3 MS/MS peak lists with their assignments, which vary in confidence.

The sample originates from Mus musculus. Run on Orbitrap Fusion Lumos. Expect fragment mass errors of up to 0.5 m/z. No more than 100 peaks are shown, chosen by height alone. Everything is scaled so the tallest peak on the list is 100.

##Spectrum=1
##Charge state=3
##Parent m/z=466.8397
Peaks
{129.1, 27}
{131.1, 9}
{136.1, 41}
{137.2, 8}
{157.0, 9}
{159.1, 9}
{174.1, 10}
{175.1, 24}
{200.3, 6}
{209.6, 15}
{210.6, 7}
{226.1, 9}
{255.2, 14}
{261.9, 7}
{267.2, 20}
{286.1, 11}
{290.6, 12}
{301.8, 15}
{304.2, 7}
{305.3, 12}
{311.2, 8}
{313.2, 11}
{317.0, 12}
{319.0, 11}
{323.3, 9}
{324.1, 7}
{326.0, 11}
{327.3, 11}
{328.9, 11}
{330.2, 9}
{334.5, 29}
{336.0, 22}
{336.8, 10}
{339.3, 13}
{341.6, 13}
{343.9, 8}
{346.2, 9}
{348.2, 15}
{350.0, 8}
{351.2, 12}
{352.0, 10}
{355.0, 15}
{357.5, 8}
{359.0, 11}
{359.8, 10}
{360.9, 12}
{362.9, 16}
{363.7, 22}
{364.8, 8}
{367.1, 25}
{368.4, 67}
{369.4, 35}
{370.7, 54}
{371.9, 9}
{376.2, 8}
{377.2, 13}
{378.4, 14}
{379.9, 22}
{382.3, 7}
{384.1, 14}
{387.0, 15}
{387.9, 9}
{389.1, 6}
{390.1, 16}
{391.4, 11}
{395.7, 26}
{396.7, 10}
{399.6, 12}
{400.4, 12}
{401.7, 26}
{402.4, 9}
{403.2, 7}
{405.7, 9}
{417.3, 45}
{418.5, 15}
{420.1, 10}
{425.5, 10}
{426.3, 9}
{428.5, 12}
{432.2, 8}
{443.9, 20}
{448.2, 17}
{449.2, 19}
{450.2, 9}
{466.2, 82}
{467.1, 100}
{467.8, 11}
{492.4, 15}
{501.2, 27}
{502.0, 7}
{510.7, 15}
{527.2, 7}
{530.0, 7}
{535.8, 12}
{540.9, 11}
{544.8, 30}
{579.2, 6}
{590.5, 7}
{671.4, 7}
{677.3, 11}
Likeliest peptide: no confident match
Measured neutral mass: 1397.497 Da

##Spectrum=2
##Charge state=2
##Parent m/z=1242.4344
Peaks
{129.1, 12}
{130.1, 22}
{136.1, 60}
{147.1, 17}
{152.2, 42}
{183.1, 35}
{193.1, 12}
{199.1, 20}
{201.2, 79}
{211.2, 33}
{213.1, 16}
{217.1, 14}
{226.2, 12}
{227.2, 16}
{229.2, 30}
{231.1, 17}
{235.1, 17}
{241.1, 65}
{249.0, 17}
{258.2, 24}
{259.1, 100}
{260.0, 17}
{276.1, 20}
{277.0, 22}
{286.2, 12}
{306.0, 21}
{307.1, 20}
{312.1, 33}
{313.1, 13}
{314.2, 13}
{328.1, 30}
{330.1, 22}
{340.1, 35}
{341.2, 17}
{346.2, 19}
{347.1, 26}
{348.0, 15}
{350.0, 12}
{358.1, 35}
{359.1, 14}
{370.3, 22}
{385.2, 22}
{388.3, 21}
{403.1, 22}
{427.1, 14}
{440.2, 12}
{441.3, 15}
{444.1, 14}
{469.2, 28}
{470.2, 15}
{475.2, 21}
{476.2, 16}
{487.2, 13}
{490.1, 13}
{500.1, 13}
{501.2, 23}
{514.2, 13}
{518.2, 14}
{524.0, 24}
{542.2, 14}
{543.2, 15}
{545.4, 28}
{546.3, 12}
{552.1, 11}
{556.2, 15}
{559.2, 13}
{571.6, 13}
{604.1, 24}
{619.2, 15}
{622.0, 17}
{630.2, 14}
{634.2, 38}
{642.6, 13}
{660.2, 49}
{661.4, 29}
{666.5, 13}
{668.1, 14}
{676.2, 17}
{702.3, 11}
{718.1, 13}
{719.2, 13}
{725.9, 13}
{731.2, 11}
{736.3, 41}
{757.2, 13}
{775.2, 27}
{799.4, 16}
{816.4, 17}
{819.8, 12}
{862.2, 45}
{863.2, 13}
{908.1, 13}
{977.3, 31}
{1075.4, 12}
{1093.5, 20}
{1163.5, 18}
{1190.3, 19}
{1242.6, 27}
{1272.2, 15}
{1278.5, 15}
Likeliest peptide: EVEEFSEEEDADDSDDS[+79.9663]EAEK - 99%
Theoretical neutral mass: 2482.8545 Da | Share of listed intensity explained: 29% | Protein match: WW domain-binding protein 11 (Wbp11, Q923D5) | Location: 348-368 | Measured neutral mass: 2482.854 Da
Ion assignments: 129.1 is y1-H2O, 130.1 is y1-NH3, 147.1 is y1, 201.2 is a2, 211.2 is b2-H2O, 229.2 is b2, 276.1 is y2, 330.1 is a3 or y3-NH3, 340.1 is b3-H2O, 347.1 is y3, 358.1 is b3, 469.2 is b4-H2O, 487.2 is b4, 634.2 is b5, 660.2 is y6-H3PO4, 775.2 is y7-H3PO4, 862.2 is y8-H3PO4, 863.2 is y8-H3PO4 isotope, 977.3 is y9-H3PO4, 1075.4 is y9, 1163.5 is y11-H3PO4, 1190.3 is y10, 1278.5 is y12-H3PO4

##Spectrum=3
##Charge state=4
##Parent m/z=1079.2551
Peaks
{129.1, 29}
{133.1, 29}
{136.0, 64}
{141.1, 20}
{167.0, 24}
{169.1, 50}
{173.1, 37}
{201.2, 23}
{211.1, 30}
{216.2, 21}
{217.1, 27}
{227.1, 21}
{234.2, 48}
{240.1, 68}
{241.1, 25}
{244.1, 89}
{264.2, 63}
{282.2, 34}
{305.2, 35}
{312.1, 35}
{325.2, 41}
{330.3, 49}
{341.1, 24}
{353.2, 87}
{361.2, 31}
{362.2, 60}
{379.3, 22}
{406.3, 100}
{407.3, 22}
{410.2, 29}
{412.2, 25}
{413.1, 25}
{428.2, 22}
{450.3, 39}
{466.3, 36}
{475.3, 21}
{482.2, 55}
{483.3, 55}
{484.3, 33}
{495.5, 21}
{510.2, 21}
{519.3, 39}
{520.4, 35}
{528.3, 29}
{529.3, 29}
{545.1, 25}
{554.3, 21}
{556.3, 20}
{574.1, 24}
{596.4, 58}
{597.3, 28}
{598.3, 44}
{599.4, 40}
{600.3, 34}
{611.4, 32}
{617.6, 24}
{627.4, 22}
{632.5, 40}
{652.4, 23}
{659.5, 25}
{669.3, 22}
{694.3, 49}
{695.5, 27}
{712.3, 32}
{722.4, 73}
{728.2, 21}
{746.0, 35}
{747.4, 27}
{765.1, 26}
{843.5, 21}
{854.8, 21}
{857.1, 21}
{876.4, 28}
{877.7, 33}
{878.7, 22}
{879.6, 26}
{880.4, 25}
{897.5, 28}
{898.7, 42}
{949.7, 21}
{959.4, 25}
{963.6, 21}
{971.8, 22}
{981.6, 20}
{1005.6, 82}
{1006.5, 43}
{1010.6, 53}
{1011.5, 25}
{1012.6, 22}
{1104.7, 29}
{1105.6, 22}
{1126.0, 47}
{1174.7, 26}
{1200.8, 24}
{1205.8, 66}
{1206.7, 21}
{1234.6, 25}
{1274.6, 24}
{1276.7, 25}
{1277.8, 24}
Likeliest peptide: DQPAALPLAAEETANLPPS[+79.9663]PPPS[+79.9663]PASEQTATVEEDLLTASK - 40%; or DQPAALPLAAEETANLPPS[+79.9663]PPPSPAS[+79.9663]EQTATVEEDLLTASK - 15%; or DQPAALPLAAEET[+79.9663]ANLPPSPPPS[+79.9663]PASEQTATVEEDLLTASK - 10%; or DQPAALPLAAEETANLPPS[+79.9663]PPPSPASEQT[+79.9663]ATVEEDLLTASK - 5%
The doubt is over which residue is modified.
Measured neutral mass: 4312.991 Da
Ion assignments, taking the likeliest candidate: 216.2 is a2 or y2-H2O, 217.1 is y2-NH3, 227.1 is b2-NH3, 234.2 is y2, 244.1 is b2, 305.2 is y3, 341.1 is b3, 406.3 is y4, 407.3 is y4 isotope, 412.2 is b4, 519.3 is y5, 596.4 is b6, 597.3 is b6 isotope, 632.5 is y6, 747.4 is y7, 876.4 is y8, 1005.6 is y9, 1006.5 is y9 isotope, 1104.7 is y10, 1105.6 is y10 isotope, 1174.7 is y22++, 1205.8 is y11, 1276.7 is y12, 1277.8 is y12 isotope